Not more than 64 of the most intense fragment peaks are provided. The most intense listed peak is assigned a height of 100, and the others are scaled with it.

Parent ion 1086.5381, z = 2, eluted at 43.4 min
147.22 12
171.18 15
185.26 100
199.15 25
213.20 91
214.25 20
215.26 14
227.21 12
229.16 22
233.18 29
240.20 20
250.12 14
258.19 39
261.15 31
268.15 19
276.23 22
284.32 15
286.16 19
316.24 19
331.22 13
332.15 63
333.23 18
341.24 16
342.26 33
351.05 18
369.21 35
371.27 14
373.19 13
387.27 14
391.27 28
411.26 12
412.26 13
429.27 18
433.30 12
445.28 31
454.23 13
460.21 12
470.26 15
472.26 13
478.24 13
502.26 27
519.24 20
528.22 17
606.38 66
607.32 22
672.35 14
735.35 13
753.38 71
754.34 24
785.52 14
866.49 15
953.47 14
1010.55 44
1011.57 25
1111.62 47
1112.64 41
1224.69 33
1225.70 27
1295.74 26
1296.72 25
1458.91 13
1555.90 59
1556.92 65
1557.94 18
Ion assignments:
147.22  y1
185.26  a2
213.20  b2
258.19  y2-H2O
276.23  y2
342.26  b3
373.19  y3-H2O
391.27  y3
411.26  b4-H2O
412.26  b4-NH3
429.27  b4
502.26  y4-NH3
519.24  y4
606.38  y5
607.32  y5 13C
735.35  y6-H2O
753.38  y6
754.34  y6 13C
866.49  y7
953.47  y8
1010.55  y9
1011.57  y9 13C
1111.62  y10
1112.64  y10 13C
1224.69  y11
1225.70  y11 13C
1295.74  y12
1296.72  y12 13C
1458.91  y13
1555.90  y14
1556.92  y14 13C
Leading candidate: LVESSTPYALTGSIFSQDEK
Match confidence: 99%
Molecular formula: C96H150N22O35; Theoretical neutral mass: 2171.0634 Da; Precursor error: -0.8 ppm; Intensity explained: 62%; Bond coverage: 17 of 19; Protein match: Multifunctional fusion protein (LOC551113, A0A7M7GYT3); Residues: 472-491; Species: Apis mellifera; Measured neutral mass: 2171.062 Da; Order not fixed by the main ion series: L1-V2, S5-T6

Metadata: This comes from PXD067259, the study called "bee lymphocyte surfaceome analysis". Sampled organism(s): Apis mellifera. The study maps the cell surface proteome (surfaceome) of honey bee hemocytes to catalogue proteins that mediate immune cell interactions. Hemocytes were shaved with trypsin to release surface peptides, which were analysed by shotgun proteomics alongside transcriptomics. Experimental condition: material: hemocytes; extract: cell-surface tryptic shaving peptides. enzyme=trypsin. Tandem mass spectra were obtained on Orbitrap Exploris 240 by means of HCD fragmentation. Expect fragment mass errors of up to 0.5 m/z.